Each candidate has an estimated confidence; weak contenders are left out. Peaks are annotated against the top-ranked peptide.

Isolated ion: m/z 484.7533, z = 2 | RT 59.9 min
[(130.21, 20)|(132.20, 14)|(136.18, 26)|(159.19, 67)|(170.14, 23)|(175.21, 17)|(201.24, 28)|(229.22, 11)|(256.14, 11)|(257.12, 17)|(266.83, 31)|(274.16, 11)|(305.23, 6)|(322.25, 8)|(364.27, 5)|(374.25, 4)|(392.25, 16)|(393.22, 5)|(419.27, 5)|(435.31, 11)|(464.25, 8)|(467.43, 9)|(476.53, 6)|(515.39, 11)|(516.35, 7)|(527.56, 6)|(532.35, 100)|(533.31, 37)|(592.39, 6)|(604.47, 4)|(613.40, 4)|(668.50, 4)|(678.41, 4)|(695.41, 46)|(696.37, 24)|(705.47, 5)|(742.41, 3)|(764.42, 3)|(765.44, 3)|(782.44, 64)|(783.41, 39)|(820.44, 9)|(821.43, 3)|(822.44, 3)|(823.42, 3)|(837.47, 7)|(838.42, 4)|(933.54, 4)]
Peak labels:
175.21  y1 +R
322.25  y2 +F
435.31  y3 +L
532.35  y4 +P
266.83  y4++
695.41  y5 +Y
782.44  y6 +S
274.16  b2 +WS
305.23  y2-NH3
515.39  y4-NH3
678.41  y5-NH3
764.42  y6-H2O
256.14  b2-H2O
257.12  b2-NH3
419.27  b3-H2O
136.18  imm(Y)
533.31  y4 isotope
696.37  y5 isotope
783.41  y6 isotope
Top hit: WSYPLFR
Assignment confidence: secure
Backbone bonds with an ion: 6 of 6; Protein's organism: Mus musculus; Residues whose order the peaks leave open: none

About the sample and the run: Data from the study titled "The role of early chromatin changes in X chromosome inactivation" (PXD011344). The sample originates from Mus musculus. Sample conditions: strain: TX1072 female embryonic stem cell line or derived clone; material: embryonic stem cell nuclear extract; extract: anti-FLAG immunoprecipitation, on-bead digest. Digestion protease: trypsin. Note that the data were acquired on Orbitrap Fusion with HCD fragmentation. Low-resolution MS/MS; allow 0.5 m/z on fragment masses.